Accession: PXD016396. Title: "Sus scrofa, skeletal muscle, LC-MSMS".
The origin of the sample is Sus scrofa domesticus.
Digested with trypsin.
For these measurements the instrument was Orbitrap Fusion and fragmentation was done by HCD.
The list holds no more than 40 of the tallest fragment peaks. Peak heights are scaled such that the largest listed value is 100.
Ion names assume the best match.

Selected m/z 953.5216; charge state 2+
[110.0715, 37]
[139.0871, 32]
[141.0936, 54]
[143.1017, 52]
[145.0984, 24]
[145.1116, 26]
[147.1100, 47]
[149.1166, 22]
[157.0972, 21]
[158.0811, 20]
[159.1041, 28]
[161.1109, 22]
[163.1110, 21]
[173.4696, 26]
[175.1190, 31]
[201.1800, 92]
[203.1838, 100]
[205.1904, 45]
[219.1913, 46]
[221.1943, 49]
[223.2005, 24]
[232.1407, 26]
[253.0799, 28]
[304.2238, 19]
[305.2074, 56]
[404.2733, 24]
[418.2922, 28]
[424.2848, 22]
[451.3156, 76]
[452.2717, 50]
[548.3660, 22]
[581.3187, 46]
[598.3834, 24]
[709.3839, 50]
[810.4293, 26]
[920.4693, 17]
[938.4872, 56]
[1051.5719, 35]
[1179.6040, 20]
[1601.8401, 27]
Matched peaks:
- 451.32: y1 +K(itraq8)
- 598.38: y2 +F
- 581.32: b2 +(itraq8)-FE
- 709.38: b3 +Q
- 810.43: b4 +T
- 938.49: b5 +Q
- 1051.57: b6 +I
- 920.47: b5-H2O
- 424.28: a1
Possible identities:
1. (itraq8)-FEQTQIQEFK(itraq8): 99%
Mods: an iTRAQ 8-plex tag on the N-terminus and an iTRAQ 8-plex tag on K10 | Formula: C73[13C]14H136N20[15N]2O25 | Monoisotopic mass: 1905.0457 Da | Matched intensity: 24% | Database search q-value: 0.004 | Observed mass: 1905.029 Da | Residues whose order the peaks leave open: F1-E2, Q7-E8